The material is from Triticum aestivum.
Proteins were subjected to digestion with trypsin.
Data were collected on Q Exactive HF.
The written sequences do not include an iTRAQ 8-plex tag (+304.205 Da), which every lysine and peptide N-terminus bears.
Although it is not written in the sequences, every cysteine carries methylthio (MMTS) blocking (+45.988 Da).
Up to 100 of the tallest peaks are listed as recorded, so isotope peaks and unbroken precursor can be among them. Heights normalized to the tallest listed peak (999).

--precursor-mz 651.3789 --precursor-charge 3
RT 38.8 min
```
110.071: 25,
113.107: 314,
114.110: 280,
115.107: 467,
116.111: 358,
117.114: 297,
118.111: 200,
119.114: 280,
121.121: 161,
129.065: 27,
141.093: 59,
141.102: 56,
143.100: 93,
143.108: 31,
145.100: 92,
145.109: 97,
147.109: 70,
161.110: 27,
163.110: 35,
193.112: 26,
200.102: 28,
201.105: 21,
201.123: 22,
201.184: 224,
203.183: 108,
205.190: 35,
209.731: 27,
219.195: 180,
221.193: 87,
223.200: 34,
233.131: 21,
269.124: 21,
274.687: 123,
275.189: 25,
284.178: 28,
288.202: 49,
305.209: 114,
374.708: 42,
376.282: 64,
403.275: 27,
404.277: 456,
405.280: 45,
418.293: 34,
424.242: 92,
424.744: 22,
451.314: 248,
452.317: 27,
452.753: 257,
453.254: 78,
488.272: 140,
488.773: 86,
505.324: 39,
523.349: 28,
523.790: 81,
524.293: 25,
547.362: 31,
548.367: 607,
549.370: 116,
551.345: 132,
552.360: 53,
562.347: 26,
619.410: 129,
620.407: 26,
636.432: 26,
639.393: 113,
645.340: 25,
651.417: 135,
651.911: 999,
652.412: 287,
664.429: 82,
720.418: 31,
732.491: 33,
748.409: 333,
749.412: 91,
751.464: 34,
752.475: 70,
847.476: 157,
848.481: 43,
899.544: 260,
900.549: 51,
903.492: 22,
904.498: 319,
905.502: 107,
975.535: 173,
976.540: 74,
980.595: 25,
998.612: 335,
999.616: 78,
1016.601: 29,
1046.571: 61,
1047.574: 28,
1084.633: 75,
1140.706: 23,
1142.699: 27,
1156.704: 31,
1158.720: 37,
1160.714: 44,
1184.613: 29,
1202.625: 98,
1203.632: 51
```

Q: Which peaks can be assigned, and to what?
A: 451.31: y1 | 548.37: y2 | 274.69: y2^2 | 619.41: y3 | 732.49: y4 | 404.28: b1 | 505.32: b2 | 562.35: b3 | 748.41: b5 | 847.48: b6 | 904.50: b7 | 975.54: b8 | 1046.57: b9 | 1202.63: b11-H2O | 376.28: a1 | 720.42: a5 | 129.07: internal-GA | 200.10: internal-GAA | 201.12: internal-SL | 305.21: whole tag | 113.11: reporter | 114.11: reporter | 115.11: reporter | 116.11: reporter | 117.11: reporter | 118.11: reporter | 119.11: reporter | 121.12: reporter | 275.19: y2^2+i | 405.28: b1+i | 452.32: y1+i | 549.37: y2+i | 749.41: b5+i | 848.48: b6+i | 905.50: b7+i | 976.54: b8+i | 1047.57: b9+i | 1203.63: b11-H2O+i

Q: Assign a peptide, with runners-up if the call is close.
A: VTGGEVGAASSLAPK
ID confidence: 99%

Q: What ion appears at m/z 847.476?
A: m/z 847.476 represents b6, namely the first 6 residues (VTGGEV), charge 1+.

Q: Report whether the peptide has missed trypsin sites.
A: It has none.

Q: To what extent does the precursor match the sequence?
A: Calculated m/z: 651.3806; error: -2.6 ppm.